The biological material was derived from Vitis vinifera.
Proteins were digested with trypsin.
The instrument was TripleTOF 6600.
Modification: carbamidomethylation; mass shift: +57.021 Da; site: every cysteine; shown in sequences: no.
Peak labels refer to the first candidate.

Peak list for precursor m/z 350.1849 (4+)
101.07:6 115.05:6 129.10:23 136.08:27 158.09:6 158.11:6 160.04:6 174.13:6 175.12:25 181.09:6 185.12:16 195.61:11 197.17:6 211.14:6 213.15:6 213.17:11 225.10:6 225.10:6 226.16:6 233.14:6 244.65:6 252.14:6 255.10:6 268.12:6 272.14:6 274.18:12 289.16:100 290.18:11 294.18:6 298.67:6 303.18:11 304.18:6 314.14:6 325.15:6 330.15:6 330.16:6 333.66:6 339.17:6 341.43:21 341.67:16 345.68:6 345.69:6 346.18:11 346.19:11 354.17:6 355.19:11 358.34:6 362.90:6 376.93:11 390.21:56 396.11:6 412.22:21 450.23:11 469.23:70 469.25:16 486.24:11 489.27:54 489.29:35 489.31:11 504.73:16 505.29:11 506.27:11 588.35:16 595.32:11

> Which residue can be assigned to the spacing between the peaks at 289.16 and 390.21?
A residue mass of 101.05, that of threonine (T), matches the observed gap of 101.05.

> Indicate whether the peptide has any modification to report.
No, nothing to report.

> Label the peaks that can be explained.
{"289.16": "y3", "469.23": "b8(2+)", "390.21": "y4", "175.12": "y1", "412.22": "b7(2+)", "195.61": "y4(2+)", "346.19": "b6-17(2+)", "595.32": "b5", "158.09": "y1-17", "272.14": "y3-17", "330.16": "int. IES", "345.68": "precursor-18(4+)", "345.69": "b6-18(2+)"}

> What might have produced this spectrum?
KIESHIDNATGGR (confidence 0.99)